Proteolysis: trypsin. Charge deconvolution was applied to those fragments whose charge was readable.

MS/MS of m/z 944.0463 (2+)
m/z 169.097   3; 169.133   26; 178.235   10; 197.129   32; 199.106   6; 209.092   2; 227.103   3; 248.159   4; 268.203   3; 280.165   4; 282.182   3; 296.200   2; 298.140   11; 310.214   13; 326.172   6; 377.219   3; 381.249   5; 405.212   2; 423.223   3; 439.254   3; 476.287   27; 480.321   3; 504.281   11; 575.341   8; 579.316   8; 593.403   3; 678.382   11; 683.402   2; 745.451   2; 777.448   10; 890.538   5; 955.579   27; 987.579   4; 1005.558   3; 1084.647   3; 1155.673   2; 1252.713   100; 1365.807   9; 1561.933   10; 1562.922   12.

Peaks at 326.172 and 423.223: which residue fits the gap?
Gap of 97.051 observed, consistent with residue mass 97.053 for proline (P).

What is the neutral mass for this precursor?
Applying (m/z − 1.00728) × 2 yields 1886.078 Da.

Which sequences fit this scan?
EPVPVLPAEPIAVVLDTK
Match confidence: 0.99

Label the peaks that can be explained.
248.16,y2+
575.34,y5+
745.45,y7+
955.58,y9+
1155.67,y11+
1252.71,y12+
1365.81,y13+
683.40,y13++
1561.93,y15+
227.10,b2+
326.17,b3+
423.22,b4+
209.09,b2-H2O+
405.21,b4-H2O+
504.28,b5-H2O+
199.11,a2+
169.10,int(PA)
169.13,int(PV-CO)
197.13,int(PV)
282.18,int(LPA)
296.20,int(VPV)
298.14,int(PAE)
310.21,int(PVL)
381.25,int(VLPA)
480.32,int(PIAVV)
579.32,int(PAEPIA)
593.40,int(PIAVVL)

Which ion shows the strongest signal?
The annotation at m/z 1252.713 is y12+, which stands for the last 12 residues (PAEPIAVVLDTK), charge 1+.

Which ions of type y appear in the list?
y2, y5, y7, y9, y11, y12, y13 and y15.

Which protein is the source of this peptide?
Titin-like (LOC113501661, A0A7E5WD45, Trichoplusia ni), residues 1089 to 1106.

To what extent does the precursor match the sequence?
The m/z calculates to 944.0455, so the error is +0.8 ppm.